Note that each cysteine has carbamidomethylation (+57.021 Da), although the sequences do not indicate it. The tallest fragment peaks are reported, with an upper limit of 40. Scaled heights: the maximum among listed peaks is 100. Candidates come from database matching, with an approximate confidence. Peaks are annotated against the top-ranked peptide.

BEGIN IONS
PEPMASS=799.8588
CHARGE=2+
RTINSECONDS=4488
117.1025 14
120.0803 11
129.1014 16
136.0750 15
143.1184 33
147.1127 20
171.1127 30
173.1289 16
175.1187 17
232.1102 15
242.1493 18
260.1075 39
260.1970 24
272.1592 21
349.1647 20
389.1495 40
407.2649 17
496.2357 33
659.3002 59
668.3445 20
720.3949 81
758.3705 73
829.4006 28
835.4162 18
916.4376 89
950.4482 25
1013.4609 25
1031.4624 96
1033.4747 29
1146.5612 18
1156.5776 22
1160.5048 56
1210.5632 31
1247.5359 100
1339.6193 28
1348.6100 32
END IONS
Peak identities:
- 147.11: y1 +K
- 260.20: y2 +L
- 407.26: y3 +F
- 720.39: y6 +PES
- 835.42: y7 +D
- 950.45: y8 +D
- 1210.56: y10 +LM[Oxidation]
- 1339.62: y11 +E
- 260.11: b2 +VC
- 389.15: b3 +E
- 129.10: y1-H2O
- 1146.56: y10-CH4SO
- 232.11: a2
- 120.08: imm. F
Sequences that fit:
1) VCELM[Oxidation]DDPESFLK (confident)
Elemental formula: C68H107N15O25S2
Calculated monoisotopic mass: 1597.7004 Da
Explained intensity: 31%
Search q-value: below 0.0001
Source protein: Rhoptry neck protein RON5 (RON5, S8ERS3)
Location: 565-577
Species: Toxoplasma gondii
Precursor neutral mass: 1597.703 Da

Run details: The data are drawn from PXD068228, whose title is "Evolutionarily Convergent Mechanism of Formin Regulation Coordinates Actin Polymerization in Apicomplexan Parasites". Sample organism: Toxoplasma gondii ME49. Recorded for this sample: strain: ME49; extract: in-gel tryptic digest. Digestion was done with trypsin. The mass spectrometer used for acquisition was Orbitrap Eclipse.